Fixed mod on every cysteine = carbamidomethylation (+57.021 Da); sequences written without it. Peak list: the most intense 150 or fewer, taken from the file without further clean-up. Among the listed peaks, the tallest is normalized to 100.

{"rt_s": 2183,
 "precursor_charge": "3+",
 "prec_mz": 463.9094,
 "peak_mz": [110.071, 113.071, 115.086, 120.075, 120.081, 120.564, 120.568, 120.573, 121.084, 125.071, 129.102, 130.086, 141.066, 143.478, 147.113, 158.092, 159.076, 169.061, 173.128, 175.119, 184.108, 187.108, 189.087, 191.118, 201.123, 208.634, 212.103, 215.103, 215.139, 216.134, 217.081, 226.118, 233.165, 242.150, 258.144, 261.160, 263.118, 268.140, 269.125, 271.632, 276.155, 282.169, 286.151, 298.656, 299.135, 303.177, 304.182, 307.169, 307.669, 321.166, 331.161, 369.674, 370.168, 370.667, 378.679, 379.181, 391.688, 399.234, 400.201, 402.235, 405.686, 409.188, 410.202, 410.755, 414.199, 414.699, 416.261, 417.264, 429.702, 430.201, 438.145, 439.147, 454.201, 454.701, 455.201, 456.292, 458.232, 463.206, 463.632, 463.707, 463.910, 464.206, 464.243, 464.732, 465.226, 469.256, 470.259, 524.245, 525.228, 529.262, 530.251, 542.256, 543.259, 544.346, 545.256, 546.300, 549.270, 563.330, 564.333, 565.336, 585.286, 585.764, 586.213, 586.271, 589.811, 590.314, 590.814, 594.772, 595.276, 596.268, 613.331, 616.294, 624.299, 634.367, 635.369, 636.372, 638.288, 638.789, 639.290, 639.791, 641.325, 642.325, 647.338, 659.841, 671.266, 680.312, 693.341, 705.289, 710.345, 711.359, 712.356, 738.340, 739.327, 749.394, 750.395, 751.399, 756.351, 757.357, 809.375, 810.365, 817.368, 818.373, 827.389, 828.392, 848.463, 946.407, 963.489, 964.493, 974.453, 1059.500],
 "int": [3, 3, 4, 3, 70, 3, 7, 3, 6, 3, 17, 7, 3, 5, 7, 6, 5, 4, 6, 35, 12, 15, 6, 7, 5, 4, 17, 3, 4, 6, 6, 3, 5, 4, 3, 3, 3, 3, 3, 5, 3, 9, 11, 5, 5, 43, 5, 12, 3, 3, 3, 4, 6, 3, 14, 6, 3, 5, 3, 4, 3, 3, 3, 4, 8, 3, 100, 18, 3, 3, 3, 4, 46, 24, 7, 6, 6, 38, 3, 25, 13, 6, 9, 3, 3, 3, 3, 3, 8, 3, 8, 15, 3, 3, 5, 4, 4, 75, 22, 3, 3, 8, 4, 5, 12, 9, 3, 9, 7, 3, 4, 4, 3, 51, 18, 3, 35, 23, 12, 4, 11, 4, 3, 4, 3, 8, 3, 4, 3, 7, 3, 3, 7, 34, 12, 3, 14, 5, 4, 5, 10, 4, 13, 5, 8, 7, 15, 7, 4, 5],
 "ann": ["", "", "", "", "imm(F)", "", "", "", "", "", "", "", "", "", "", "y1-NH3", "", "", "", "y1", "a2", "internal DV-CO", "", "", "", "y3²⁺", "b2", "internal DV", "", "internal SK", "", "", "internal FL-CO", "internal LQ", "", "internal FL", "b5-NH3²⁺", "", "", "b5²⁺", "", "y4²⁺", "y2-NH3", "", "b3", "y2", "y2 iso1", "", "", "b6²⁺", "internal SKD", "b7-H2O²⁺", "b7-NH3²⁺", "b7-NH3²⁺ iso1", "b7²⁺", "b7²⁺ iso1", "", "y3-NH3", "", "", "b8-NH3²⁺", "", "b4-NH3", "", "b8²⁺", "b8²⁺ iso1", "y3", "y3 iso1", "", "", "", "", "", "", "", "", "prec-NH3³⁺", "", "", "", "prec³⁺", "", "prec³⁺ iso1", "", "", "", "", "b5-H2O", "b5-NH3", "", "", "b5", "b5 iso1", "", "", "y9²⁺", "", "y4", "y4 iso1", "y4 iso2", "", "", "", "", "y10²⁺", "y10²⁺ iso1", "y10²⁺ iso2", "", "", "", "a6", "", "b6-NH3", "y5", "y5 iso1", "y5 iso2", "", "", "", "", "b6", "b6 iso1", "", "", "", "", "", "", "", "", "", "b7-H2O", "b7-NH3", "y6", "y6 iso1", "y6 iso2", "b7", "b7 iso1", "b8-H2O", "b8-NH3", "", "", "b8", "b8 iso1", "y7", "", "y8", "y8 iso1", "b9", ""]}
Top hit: [Delta:H(2)C(2)]-ANSKDVDAFLQR - 85%; else something unlisted - 15%
Monoisotopic mass: 1388.7048 Da; Precursor error: +1.1 ppm; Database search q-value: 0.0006; Source protein: Condensin complex subunit dpy-26 (dpy-26, G5EGE9); Species: Caenorhabditis elegans; Precursor neutral mass: 1388.706 Da

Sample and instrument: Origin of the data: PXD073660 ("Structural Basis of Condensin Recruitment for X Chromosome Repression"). The material is from Caenorhabditis elegans. For digestion, trypsin was used. Mass spectrometer: Orbitrap Ascend.